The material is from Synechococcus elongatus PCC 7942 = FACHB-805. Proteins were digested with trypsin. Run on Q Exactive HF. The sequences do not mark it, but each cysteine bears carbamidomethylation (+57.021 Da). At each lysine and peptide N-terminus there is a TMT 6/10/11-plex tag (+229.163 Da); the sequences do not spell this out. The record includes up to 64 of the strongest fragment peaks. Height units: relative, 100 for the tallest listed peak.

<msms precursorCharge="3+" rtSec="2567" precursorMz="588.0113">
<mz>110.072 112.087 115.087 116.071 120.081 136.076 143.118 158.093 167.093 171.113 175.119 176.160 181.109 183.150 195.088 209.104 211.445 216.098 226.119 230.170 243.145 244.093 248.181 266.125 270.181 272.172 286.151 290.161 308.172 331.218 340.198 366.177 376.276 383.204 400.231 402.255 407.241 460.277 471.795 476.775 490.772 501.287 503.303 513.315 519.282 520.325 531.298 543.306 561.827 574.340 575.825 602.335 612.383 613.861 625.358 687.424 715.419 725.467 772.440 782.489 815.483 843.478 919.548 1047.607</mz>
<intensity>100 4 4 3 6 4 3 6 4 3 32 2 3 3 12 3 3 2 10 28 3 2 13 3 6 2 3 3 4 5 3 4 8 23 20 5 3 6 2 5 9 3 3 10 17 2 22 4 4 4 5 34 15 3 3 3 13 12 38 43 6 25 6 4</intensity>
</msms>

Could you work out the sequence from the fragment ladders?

Precursor: m/z 588.0113; charge: 3+; neutral mass: 1761.012 Da.

Stepping through the y ions from the C-terminus, beginning from water plus a proton (19.018):
y1 175.119: +156.101 = R
y3 400.231: +225.112 = a gap that could be P + Q
y4 513.315: +113.084 = L/I
y5 612.383: +99.068 = V
y6 725.467: +113.084 = L/I
y7 782.489: +57.022 = G
y8 919.548: +137.059 = H
y ion 1047.607: +128.059 = a gap that could be Q, or A + G
Delta (MH+ - last y): 714.41 = an unresolved gap

b series, N-terminal end first, starting from the mass of a proton (1.007):
b1 331.218: +330.211 = T with the terminal +229.16
b2 402.255: +71.037 = A
b3 531.298: +129.043 = E
b4 602.335: +71.037 = A
b5 715.419: +113.084 = L/I
b6 772.440: +57.021 = G
b7 843.478: +71.038 = A

That gives TAEALGAHGLVL<225.112>R; these steps do not settle the rest. L = Leu or Ile.

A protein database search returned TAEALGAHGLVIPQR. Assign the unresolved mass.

225.112 Da is PQ, whose residues add up to 225.111.
Calculated mass 1761.010 Da; observed 1761.012 Da.

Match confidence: 99%
Annotated peaks: 110.072 = H immonium, 112.087 = R-NH3 immonium, 143.118 = internal-LG-CO, 158.093 = y1-NH3+, 167.093 = internal-HG-CO, 171.113 = internal-LG, 175.119 = y1+, 181.109 = internal-AH-CO, 195.088 = internal-HG, 209.104 = internal-AH, 226.119 = internal-PQ, 230.170 = tag ion, 266.125 = internal-GAH, 270.181 = internal-GLV, 286.151 = y2-NH3+, 308.172 = internal-HGL, 331.218 = b1+, 383.204 = y3-NH3+, 400.231 = y3+, 402.255 = b2+, 407.241 = internal-HGLV, 460.277 = y8++, 490.772 = b8++, 503.303 = a3+, 513.315 = y4+, 519.282 = b9++, 531.298 = b3+, 574.340 = a4+, 575.825 = b10++, 602.335 = b4+, 612.383 = y5+, 625.358 = b11++, 687.424 = a5+, 715.419 = b5+, 725.467 = y6+, 772.440 = b6+, 782.489 = y7+, 815.483 = a7+, 843.478 = b7+, 919.548 = y8+, 1047.607 = y10+